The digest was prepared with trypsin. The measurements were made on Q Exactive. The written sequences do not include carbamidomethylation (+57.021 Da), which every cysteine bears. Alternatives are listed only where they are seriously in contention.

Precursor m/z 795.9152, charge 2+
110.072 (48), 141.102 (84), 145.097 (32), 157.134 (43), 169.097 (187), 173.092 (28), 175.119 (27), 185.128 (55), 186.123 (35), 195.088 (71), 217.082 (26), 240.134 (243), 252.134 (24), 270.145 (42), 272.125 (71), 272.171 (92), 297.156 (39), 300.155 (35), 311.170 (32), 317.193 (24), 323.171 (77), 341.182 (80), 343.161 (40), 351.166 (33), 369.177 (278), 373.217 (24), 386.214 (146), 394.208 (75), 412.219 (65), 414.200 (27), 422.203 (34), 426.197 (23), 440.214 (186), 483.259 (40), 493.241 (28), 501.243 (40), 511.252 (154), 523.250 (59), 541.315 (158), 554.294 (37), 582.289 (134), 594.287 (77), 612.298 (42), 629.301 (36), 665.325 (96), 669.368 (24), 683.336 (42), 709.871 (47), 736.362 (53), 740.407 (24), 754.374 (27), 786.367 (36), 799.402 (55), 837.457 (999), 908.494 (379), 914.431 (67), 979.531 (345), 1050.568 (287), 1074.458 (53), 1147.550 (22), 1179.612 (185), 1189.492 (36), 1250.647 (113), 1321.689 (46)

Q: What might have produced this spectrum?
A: TAPAAEAAAPAQPATPR, very high

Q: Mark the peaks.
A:
141.102 internal AP-CO
145.097 a2
169.097 internal AP
173.092 b2
175.119 y1
240.134 internal APA
252.134 b3-H2O
270.145 b3
272.125 internal AAE
272.171 y2
297.156 internal PAQ
311.170 internal APAA
323.171 b4-H2O
341.182 b4
343.161 internal AAEA
369.177 internal PAAE
373.217 y3
394.208 b5-H2O
412.219 b5
440.214 internal PAAEA
511.252 internal PAAEAA
523.250 b6-H2O
594.287 b7-H2O
612.298 b7
665.325 b8-H2O
669.368 y6
683.336 b8
709.871 y15++
736.362 b9-H2O
740.407 y7
754.374 b9
837.457 y8
908.494 y9
979.531 y10
1050.568 y11
1179.612 y12
1250.647 y13
1321.689 y14

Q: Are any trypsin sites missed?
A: No missed cleavages.

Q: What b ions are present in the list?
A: b2, b3, b4, b5, b7, b8 and b9.